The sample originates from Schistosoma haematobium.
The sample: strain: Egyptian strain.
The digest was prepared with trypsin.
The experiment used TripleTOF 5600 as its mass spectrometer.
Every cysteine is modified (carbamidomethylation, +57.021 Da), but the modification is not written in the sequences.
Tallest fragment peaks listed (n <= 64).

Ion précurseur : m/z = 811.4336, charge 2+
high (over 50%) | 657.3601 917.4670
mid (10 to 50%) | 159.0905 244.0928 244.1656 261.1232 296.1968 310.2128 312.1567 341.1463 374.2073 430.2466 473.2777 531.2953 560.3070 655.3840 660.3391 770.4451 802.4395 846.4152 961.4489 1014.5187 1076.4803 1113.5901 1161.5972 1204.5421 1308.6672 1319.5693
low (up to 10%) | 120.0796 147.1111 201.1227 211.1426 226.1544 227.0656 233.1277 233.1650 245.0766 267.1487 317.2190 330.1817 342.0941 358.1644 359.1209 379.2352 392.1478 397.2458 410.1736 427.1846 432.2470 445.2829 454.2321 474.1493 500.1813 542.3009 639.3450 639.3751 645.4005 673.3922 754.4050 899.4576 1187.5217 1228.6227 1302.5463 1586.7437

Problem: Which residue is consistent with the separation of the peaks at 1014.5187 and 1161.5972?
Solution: With a residue mass of 147.0684, phenylalanine (F) matches the gap of 147.0785.

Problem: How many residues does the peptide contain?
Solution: 14 residues.

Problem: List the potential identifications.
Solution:
1) ISIFFDEIPQDLGK (confidence 0.99)

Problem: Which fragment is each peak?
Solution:
657.3601  y6
1014.5187  y9
1161.5972  y10
341.1463  internal PQD
1308.6672  y11
296.1968  b3-H2O
802.4395  prec-H2O²⁺
560.3070  y5
770.4451  y7
432.2470  y4
454.2321  internal IPQD
120.0796  Imm-F
639.3450  y6-H2O
201.1227  b2
542.3009  y5-H2O
317.2190  y3
358.1644  internal DEI
147.1111  y1
392.1478  internal FDE
410.1736  internal FFD